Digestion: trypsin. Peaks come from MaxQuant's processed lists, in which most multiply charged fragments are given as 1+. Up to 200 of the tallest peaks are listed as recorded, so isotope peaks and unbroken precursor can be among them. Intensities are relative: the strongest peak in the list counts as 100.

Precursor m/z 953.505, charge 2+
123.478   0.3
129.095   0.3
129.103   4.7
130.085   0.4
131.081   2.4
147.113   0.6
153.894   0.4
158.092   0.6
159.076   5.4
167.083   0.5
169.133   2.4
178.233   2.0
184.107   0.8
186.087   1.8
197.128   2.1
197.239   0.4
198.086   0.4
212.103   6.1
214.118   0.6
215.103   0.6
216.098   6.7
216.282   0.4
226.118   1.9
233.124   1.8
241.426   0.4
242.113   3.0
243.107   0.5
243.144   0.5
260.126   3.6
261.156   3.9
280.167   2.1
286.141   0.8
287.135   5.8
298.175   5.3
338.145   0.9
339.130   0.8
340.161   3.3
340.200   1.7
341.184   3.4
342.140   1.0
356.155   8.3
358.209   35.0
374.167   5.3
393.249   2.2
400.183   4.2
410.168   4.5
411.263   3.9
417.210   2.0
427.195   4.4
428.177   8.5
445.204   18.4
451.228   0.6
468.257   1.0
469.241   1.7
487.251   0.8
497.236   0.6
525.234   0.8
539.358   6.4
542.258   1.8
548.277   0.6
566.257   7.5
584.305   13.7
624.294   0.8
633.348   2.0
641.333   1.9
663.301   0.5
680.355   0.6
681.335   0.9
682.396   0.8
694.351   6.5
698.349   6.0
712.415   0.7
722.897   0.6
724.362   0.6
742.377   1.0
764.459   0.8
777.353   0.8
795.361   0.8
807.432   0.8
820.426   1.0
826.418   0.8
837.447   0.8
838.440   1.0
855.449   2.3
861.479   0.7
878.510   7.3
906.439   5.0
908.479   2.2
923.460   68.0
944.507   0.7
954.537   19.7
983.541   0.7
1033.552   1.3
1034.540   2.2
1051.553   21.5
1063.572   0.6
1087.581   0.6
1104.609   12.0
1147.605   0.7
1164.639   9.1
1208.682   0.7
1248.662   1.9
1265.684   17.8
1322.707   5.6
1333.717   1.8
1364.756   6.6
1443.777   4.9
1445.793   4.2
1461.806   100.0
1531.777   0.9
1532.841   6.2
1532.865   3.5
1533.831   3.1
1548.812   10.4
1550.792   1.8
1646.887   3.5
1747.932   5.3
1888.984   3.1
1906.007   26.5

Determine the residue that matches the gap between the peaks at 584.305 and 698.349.
The residue mass of asparagine (N) is 114.043, which matches the gap of 114.044.

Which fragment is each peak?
[(147.113, "y1 +K"), (261.156, "y2 +N"), (358.209, "y3 +P"), (487.251, "y4 +E"), (584.305, "y5 +P"), (698.349, "y6 +N"), (923.460, "y8 +PQ"), (1051.553, "y9 +K"), (1164.639, "y10 +L"), (1265.684, "y11 +T"), (633.348, "y11(2+)"), (1364.756, "y12 +V"), (1461.806, "y13 +P"), (1532.841, "y14 +A"), (1646.887, "y15 +N"), (1747.932, "y16 +T"), (159.076, "b2 +SA"), (260.126, "b3 +T"), (374.167, "b4 +N"), (445.204, "b5 +A"), (542.258, "b6 +P"), (742.377, "b8 +VT"), (1322.707, "b13"), (1548.812, "b15 +PE"), (129.103, "y1-18"), (130.085, "y1-17"), (243.144, "y2-18"), (340.200, "y3-18"), (341.184, "y3-17"), (469.241, "y4-18"), (906.439, "y8-17"), (1033.552, "y9-18"), (1147.605, "y10-17"), (1248.662, "y11-17"), (722.897, "y13-17(2+)"), (242.113, "b3-18"), (356.155, "b4-18"), (427.195, "b5-18"), (428.177, "b5-17"), (525.234, "b6-17"), (624.294, "b7-17"), (724.362, "b8-18"), (837.447, "b9-18"), (1063.572, "b11-17"), (1531.777, "b15-17"), (131.081, "a2"), (417.210, "a5"), (944.507, "prec-18(2+)"), (1906.007, "prec"), (158.092, "internal-NA-28"), (169.133, "internal-PV-28"), (184.107, "internal-NP-28"), (186.087, "internal-NA"), (197.128, "internal-PV"), (198.086, "internal-TN-18"), (212.103, "internal-NP"), (216.098, "internal-TN"), (226.118, "internal-PQ"), (243.107, "internal-QN"), (280.167, "internal-PVT-18"), (287.135, "internal-ATN"), (298.175, "internal-PVT"), (340.161, "internal-PQN"), (411.263, "internal-PVTL"), (468.257, "internal-KPQN"), (539.358, "internal-PVTLK"), (566.257, "internal-PQNPE"), (1533.831, "y14 M+1")]

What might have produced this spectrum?
SATNAPVTLKPQNPEPNK
Estimated confidence: very strong
Runners-up: none